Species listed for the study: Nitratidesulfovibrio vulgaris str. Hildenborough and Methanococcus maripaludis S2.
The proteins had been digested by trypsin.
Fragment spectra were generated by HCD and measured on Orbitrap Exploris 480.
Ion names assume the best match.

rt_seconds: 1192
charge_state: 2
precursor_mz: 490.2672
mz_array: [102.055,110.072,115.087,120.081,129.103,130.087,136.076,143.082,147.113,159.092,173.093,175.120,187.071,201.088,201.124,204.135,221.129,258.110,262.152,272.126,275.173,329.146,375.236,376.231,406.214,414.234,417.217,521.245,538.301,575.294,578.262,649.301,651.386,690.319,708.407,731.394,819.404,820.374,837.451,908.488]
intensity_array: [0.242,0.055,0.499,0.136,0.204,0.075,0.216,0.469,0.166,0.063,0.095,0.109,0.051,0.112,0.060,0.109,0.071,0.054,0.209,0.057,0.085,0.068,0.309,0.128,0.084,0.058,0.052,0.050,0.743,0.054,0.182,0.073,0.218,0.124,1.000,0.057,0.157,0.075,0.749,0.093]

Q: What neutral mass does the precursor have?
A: In daltons, 978.520, from (m/z − 1.00728) × 2.

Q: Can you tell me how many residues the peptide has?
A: 9 residues in total.

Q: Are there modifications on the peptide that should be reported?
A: No.

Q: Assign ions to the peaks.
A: 175.12 (y1), 262.15 (y2), 375.24 (y3), 538.30 (y4), 651.39 (y5), 708.41 (y6), 837.45 (y7), 908.49 (y8), 143.08 (b2), 272.13 (b3), 329.15 (b4), 115.09 (a2), 173.09 (int AE-CO), 187.07 (int EG), 201.09 (int AE), 201.12 (int LS), 258.11 (int AEG), 102.06 (imm E), 136.08 (imm Y)

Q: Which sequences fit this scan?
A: AAEGLYLSR (firm)
Probably co-isolated: DGVRFDEAGDMAGK (3+), giving 147.11 (y1), 204.14 (y2), 275.17 (y3), 406.21 (y4), 575.29 (b5), 578.26 (y6), 649.30 (y7), 690.32 (b6)